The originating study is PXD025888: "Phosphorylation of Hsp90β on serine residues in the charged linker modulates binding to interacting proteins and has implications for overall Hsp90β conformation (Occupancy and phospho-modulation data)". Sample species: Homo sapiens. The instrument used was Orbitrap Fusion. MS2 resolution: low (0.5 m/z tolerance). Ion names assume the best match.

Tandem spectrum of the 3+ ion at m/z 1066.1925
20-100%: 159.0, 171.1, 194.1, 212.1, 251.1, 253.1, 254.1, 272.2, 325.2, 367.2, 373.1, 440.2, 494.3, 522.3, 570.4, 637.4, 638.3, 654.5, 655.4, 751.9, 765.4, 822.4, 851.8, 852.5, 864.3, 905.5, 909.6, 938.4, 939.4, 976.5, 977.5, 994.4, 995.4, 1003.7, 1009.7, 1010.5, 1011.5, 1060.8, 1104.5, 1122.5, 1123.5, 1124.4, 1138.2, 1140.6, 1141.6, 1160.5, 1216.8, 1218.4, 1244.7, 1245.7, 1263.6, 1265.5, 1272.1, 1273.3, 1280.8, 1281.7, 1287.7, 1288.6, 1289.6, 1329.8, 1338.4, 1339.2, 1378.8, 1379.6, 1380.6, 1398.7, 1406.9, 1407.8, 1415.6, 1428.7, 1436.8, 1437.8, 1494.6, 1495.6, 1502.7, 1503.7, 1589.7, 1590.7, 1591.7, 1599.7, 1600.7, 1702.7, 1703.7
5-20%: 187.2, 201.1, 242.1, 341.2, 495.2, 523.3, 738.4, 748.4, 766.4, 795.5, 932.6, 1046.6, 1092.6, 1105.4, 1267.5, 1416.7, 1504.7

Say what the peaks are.
159.0  immonium W
171.1  b(2)+
194.1  y(2)-H2O+
212.1  y(2)+
254.1  b(3)-H2O+
272.2  b(3)+
325.2  y(3)+
367.2  b(4)-H2O+
440.2  y(4)+
522.3  b(5)+
637.4  b(6)+
638.3  b(6)+ 13C
751.9  y(12)++
765.4  b(7)+
795.5  y(13)++ or b(15)-H2O++
822.4  b(8)+
851.8  y(14)++
864.3  y(7)+
905.5  b(9)-H2O+
909.6  y(15)++
938.4  y(24)+++
977.5  y(8)+
994.4  b(10)+
1009.7  y(26)+++
1104.5  b(11)-H2O+
1122.5  b(11)+
1123.5  b(11)+ 13C
1140.6  y(9)+
1141.6  y(9)+ 13C
1216.8  y(21)++
1280.8  y(22)++
1287.7  y(10)+
1288.6  y(10)+ 13C
1338.4  y(23)++
1379.6  b(13)+
1380.6  b(13)+ 13C
1398.7  y(11)-NH3+
1406.9  y(24)++
1415.6  y(11)+
1416.7  y(11)+ 13C
1436.8  b(25)++
1494.6  b(14)+
1495.6  b(14)+ 13C
1502.7  y(12)+
1503.7  y(12)+ 13C
1589.7  y(13)+

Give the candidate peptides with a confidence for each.
1) AVTLHDQGTAQWADLSSQFYLR[Label:13C(6)15N(4)]EEDIGK[Label:13C(6)15N(2)] (0.99)